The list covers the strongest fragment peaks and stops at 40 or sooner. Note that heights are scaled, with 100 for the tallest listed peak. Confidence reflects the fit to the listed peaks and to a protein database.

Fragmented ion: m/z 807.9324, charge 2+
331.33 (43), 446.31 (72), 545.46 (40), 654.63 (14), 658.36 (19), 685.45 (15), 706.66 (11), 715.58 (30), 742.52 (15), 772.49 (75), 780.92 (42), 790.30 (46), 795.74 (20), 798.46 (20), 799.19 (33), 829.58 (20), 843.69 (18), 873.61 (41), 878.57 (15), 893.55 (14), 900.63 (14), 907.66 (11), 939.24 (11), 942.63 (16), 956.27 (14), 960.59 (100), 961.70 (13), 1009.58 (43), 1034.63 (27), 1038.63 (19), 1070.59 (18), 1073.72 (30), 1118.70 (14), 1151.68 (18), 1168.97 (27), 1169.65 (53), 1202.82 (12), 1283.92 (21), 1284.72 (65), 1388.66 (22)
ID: LLDAQ(+0.98)LSTGGIVDPSK, probability 98%
Error: -0.6 ppm; Backbone bonds with an ion: 11 of 15; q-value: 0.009; Protein match: Plectin (PLEC, Q15149); Position in protein: 3270-3285; Residues the ladder does not order: D3-A4, P14-K16
Explained peaks: y3 (331.33); y4 (446.31); y5 (545.46); y6 (658.36); y7 (715.58); b7 (742.52); y8 (772.49); precursor-H2O^2 (799.19); b8 (843.69); y9 (873.61); b9 (900.63); y10-H2O (942.63); y10 (960.59); y10+i (961.70); b11 (1070.59); y11 (1073.72); b12-H2O (1151.68); b12 (1169.65); y12 (1202.82); b13 (1284.72); y14 (1388.66)

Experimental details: Taxon: Homo sapiens. Recorded for this sample: strain: MCF-7; material: cells; extract: immunoprecipitate, in-gel trypsin digest. Proteins were digested with trypsin. Expect fragment mass errors of up to 0.5 m/z.